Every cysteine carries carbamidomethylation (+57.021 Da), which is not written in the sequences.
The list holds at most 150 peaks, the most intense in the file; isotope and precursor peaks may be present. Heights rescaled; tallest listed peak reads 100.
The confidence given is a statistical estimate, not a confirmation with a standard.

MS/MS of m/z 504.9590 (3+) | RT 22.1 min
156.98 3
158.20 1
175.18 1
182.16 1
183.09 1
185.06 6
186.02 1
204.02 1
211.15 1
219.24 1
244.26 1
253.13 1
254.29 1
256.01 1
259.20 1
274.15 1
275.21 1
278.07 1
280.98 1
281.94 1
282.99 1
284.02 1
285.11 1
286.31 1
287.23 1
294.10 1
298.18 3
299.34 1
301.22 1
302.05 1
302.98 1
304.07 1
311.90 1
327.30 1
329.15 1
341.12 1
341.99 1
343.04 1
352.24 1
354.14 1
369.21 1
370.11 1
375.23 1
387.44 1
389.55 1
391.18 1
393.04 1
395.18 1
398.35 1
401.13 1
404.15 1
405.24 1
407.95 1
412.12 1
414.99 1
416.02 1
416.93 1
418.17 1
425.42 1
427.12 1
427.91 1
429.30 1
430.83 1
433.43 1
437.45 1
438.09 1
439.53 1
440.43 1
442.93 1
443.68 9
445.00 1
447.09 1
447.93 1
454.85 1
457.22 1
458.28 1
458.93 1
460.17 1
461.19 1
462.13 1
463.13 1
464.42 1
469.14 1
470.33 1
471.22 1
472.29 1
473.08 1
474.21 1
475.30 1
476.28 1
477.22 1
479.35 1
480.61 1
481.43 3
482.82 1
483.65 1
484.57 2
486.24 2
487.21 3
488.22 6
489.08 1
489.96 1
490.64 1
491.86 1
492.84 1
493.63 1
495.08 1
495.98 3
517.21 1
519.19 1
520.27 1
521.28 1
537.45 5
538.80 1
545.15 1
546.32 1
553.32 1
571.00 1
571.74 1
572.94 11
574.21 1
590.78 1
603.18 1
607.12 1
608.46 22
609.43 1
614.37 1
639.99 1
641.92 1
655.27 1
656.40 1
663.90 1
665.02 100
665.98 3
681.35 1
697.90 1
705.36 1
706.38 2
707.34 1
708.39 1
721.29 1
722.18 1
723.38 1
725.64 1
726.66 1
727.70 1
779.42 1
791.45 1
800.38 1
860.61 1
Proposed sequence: ALLAALQEIEKEGK
Assignment confidence: 0.99
PTMs: none | Molecular formula: C67H117N17O22 | Theoretical neutral mass: 1511.8559 Da | Precursor error: -0.5 ppm | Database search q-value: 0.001 | Measured neutral mass: 1511.855 Da | Stretches of unproven order: A1-L2, L6-K14
Ion assignments: 156.98: a2; 185.06: b2; 298.18: b3; 443.68: y12(3+); 537.45: y9(2+); 572.94: y10(2+); 608.46: y11(2+); 665.02: y12(2+)

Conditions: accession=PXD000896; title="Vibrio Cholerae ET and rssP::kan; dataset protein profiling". Source organism: Vibrio cholerae. The sample was digested using trypsin. Instrument for these spectra: LTQ Orbitrap Velos. Fragment tolerance: 0.5 m/z.